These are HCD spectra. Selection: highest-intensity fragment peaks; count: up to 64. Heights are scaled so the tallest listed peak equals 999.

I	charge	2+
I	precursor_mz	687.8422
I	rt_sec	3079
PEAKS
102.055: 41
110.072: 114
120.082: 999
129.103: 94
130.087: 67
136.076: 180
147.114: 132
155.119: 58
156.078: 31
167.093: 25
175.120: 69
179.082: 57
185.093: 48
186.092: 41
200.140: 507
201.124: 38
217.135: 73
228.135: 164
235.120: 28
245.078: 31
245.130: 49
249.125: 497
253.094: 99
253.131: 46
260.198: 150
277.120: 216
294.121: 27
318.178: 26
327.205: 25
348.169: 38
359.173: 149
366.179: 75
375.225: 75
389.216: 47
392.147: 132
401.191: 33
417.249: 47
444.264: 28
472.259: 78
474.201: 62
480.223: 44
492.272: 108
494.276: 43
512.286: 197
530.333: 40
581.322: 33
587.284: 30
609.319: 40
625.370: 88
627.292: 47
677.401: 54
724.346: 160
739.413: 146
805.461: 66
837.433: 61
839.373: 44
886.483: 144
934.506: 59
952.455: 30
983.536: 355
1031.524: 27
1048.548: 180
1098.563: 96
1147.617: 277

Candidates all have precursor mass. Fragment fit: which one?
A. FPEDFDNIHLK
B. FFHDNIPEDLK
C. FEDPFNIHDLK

Selected: C, FEDPFNIHDLK. b and y ions matched: 5 for A, 3 for B and 12 for C.

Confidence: 99%
Labelled peaks: 147.114 -> y1+; 260.198 -> y2+; 375.225 -> y3+; 512.286 -> y4+; 625.370 -> y5+; 739.413 -> y6+; 886.483 -> y7+; 983.536 -> y8+; 492.272 -> y8++; 1098.563 -> y9+; 277.120 -> b2+; 392.147 -> b3+; 129.103 -> y1-H2O+; 130.087 -> y1-NH3+; 494.276 -> y4-H2O+; 249.125 -> a2+; 200.140 -> NI-CO internal; 217.135 -> PF-CO internal; 228.135 -> NI internal; 245.078 -> ED internal; 245.130 -> PF internal; 253.094 -> HD internal; 359.173 -> PFN internal; 366.179 -> IHD internal; 472.259 -> PFNI internal; 474.201 -> DPFN internal; 480.223 -> NIHD internal; 609.319 -> PFNIH internal; 724.346 -> PFNIHD internal; 102.055 -> Imm-E; 110.072 -> Imm-H; 120.082 -> Imm-F